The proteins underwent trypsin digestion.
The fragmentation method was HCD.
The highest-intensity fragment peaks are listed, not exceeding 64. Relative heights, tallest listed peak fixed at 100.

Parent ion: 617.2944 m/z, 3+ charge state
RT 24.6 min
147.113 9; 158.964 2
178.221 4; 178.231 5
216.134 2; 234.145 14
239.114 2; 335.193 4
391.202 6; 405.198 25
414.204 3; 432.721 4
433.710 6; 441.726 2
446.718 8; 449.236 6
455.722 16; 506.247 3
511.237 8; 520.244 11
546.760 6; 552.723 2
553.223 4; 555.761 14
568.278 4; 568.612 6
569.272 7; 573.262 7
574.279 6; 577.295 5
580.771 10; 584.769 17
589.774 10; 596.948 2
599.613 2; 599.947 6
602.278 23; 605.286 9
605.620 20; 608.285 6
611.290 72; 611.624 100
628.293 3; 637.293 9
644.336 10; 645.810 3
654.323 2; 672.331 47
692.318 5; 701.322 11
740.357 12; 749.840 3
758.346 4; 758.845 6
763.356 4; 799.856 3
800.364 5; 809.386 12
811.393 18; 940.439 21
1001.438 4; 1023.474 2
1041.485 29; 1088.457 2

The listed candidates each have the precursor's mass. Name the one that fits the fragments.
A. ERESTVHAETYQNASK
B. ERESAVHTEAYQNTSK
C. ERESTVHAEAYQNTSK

B = ERESAVHTEAYQNTSK. Matched b and y ions per candidate: 7 for A, 20 for B and 15 for C.

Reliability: high, 99%
Marked peaks:
y1 +K: 147.113
y2 +S: 234.145
y3 +T: 335.193
y4 +N: 449.236
y5 +Q: 577.295
y6 +Y: 740.357
y7 +A: 811.393
y8 +E: 940.439
y9 +T: 1041.485
y10 2+ +H: 589.774
y15 3+: 574.279
b5: 573.262
b6 +V: 672.331
b7 +H: 809.386
b7 2+: 405.198
b8 2+ +T: 455.722
b9 2+ +E: 520.244
b10 2+ +A: 555.761
b11 2+ +Y: 637.293
b12 2+ +Q: 701.322
b13 2+ +N: 758.346
y2-H2O: 216.134
y9-H2O: 1023.474
y10-H2O 2+: 580.771
b6-H2O: 654.323
b8-H2O 2+: 446.718
b9-H2O 2+: 511.237
b10-H2O 2+: 546.760
b11-H2O 2+: 628.293
b12-H2O 2+: 692.318
b14-H2O 2+: 799.856
a6: 644.336
precursor-H2O 3+: 611.290
precursor-NH3 3+: 611.624
int HT: 239.114
b13 2+ M+1: 758.845
b14-H2O 2+ M+1: 800.364